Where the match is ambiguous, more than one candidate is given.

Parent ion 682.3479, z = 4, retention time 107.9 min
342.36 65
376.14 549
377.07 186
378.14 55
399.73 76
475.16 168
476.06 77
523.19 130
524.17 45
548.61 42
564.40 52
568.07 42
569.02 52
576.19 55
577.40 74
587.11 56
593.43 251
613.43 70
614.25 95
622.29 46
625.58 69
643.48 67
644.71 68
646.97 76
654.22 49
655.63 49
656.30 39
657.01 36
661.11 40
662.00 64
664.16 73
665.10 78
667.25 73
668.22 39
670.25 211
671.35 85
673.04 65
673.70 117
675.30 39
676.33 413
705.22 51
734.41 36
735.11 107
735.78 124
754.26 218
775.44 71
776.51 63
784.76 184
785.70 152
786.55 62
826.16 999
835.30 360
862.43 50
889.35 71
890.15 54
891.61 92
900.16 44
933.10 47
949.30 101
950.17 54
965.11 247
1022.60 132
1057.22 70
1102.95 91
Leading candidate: (+229.16)-LAWDFSPEQLDHLFDC(+57.02)FK(+229.16) (0.99)
Precursor error: +0.3 ppm
Matched intensity: 48%
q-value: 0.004
From protein: Ubiquitin carboxyl-terminal hydrolase 9X (Usp9x, P70398)
Organism: Mus musculus
Neutral mass: 2725.362 Da
Order not shown by the fragments: L1-F5, P7-H12
Ions assigned: 376.14 (y1); 377.07 (y1 M+1); 475.16 (y9^3 or b6^2); 523.19 (y2); 524.17 (y2 M+1); 593.43 (y12^3); 826.16 (b12-H2O^2 or b12-NH3^2); 835.30 (b12^2); 862.43 (b5); 889.35 (y12^2); 891.61 (b13^2); 949.30 (b6); 950.17 (b6 M+1); 965.11 (b14^2); 1022.60 (b15^2); 1102.95 (b16^2)

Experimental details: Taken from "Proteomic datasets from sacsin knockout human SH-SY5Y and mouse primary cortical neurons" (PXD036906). Source species: Mus musculus. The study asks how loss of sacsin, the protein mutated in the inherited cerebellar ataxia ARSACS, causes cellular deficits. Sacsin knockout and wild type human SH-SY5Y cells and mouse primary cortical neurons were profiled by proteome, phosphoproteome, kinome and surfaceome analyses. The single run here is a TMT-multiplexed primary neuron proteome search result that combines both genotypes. Digestion was done with trypsin. The peptide ions were fragmented by CID. Fragments were measured at unit resolution, so match them within 0.5 m/z.